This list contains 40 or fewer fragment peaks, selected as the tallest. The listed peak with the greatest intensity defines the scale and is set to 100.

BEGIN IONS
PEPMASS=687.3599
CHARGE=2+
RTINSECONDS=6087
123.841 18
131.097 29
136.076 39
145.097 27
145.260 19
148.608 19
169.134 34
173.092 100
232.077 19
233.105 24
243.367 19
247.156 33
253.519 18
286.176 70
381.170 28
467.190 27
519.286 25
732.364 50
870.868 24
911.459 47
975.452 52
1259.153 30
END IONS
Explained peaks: 145.097 -> a2, 173.092 -> b2, 286.176 -> b3, 732.364 -> y7, 911.459 -> y10-CH4SO, 975.452 -> y10
Potential peptides:
- TALLGDAPAVM[Oxidation]GNK	very likely
Modifications: oxidation on M11
Molecular formula: C58H100N16O20S
Calculated monoisotopic mass: 1372.7021 Da
Cleavage: one end was not made by the enzyme

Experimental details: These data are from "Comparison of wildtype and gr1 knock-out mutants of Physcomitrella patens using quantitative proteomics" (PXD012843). Sampled organism(s): Physcomitrium patens. Recorded for this sample: material: protonema; treatment: low light; mixed genotypes: wild type background (plastid roGFP2 sensor line) and gr1 knockout. The proteins had been digested by trypsin. For these measurements the instrument was Q Exactive and fragmentation was done by HCD.